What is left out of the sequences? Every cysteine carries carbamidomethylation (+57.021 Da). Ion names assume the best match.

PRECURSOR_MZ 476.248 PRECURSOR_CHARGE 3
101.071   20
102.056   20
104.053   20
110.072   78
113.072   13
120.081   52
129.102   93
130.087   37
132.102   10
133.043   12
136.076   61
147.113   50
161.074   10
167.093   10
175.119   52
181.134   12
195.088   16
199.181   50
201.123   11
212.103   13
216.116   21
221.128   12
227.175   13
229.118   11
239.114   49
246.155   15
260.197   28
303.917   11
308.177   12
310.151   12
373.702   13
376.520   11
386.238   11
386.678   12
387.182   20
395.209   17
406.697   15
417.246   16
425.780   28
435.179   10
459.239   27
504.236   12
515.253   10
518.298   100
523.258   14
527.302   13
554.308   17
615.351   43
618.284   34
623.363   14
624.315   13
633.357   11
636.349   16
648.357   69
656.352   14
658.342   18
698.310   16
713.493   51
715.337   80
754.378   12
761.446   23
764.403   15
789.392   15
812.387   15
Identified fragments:
175.119 → y1
246.155 → y2
504.236 → y4
618.284 → y5
715.337 → y6
812.387 → y7
406.697 → y7^2+
518.298 → b4
615.351 → b5
308.177 → b5^2+
698.310 → y6-NH3
102.056 → immonium E
120.081 → immonium F
Peptide: KIEFPPPNEEAR
Reliability: confident
Mods: none; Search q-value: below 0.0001; From protein: 26S proteasome regulatory subunit 8 (Psmc5, P62196); Species: Mus musculus; Order taken from the database: K1-F4

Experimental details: The sample was obtained from Mus musculus. The sample: genotype: wild type; health: healthy. Digestion protease: trypsin. How were the spectra acquired? On Q Exactive HF-X, using HCD.